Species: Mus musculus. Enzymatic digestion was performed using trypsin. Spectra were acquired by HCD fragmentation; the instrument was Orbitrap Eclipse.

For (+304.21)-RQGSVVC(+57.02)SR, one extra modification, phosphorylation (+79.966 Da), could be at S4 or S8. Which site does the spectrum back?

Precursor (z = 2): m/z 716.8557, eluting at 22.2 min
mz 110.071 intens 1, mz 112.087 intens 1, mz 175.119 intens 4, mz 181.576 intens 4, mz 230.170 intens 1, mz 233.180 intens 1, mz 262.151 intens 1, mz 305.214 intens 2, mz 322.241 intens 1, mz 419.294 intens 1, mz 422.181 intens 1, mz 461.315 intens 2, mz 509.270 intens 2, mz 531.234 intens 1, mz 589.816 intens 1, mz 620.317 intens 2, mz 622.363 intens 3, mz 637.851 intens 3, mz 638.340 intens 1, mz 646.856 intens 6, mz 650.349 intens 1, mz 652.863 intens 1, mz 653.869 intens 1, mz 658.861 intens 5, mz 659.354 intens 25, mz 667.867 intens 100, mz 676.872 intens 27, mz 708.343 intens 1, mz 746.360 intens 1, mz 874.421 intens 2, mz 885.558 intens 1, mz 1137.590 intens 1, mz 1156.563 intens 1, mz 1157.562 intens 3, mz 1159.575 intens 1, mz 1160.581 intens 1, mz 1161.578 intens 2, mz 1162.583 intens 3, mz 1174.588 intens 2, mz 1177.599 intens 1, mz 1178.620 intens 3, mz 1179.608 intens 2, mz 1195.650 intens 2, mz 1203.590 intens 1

Position of the modification: S4. Written out: (+304.21)-RQGS(+79.97)VVC(+57.02)SR. With the modification on S4 there is a fit to y2+ at 262.151, y3+ at 422.181 and y5+ at 620.317; with it on S8 there is not.

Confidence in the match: almost certain
Ions assigned:
| m/z | ion |
|---|---|
| 112.087 | Imm-R-NH3 |
| 175.119 | y1+ |
| 262.151 | y2+ |
| 305.214 | tag ion |
| 422.181 | y3+ |
| 461.315 | b1+ |
| 620.317 | y5+ |
| 667.867 | precursor-H3PO4++ |
| 708.343 | precursor-NH3++ |
| 746.360 | y7-H3PO4+ |
| 874.421 | y8-H3PO4+ |